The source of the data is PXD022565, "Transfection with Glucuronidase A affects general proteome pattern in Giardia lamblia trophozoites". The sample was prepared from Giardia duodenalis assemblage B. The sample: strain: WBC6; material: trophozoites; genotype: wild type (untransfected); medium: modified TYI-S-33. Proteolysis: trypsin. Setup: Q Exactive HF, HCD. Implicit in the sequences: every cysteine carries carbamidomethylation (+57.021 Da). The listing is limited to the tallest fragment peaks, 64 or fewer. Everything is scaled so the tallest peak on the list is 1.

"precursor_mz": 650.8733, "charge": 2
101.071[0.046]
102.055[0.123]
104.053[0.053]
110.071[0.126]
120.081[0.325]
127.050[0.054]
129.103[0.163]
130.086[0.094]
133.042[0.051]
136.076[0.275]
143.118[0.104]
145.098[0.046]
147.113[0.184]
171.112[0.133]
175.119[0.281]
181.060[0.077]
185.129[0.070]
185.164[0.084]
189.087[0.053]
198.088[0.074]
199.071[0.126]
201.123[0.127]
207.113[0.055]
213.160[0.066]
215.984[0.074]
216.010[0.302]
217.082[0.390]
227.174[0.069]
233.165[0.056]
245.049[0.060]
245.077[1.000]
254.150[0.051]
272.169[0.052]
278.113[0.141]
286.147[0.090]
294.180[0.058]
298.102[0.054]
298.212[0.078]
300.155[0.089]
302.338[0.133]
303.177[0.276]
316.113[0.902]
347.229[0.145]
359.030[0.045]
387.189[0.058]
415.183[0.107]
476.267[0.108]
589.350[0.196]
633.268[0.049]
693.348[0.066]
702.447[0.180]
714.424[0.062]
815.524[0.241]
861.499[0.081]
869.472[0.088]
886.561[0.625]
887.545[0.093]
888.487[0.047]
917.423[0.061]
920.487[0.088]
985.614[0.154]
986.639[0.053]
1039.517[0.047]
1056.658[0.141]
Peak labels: [(147.113, "y1"), (347.229, "y3"), (476.267, "y4"), (589.350, "y5"), (702.447, "y6"), (815.524, "y7"), (886.561, "y8"), (1056.658, "y10"), (245.077, "b2"), (316.113, "b3"), (415.183, "b4"), (129.103, "y1-H2O"), (130.086, "y1-NH3"), (298.102, "b3-H2O"), (217.082, "a2"), (387.189, "a4"), (143.118, "internal AV-CO"), (171.112, "internal AV"), (185.129, "internal AL"), (201.123, "internal SL"), (227.174, "internal LL"), (298.212, "internal ALL"), (300.155, "internal EAV"), (102.055, "Imm-E")]
Sequence: DEAVALLLESLK
P(correct): 99%
Modifications: none
Chemical formula: C58H101N13O20
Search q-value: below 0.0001
Precursor neutral mass: 1299.732 Da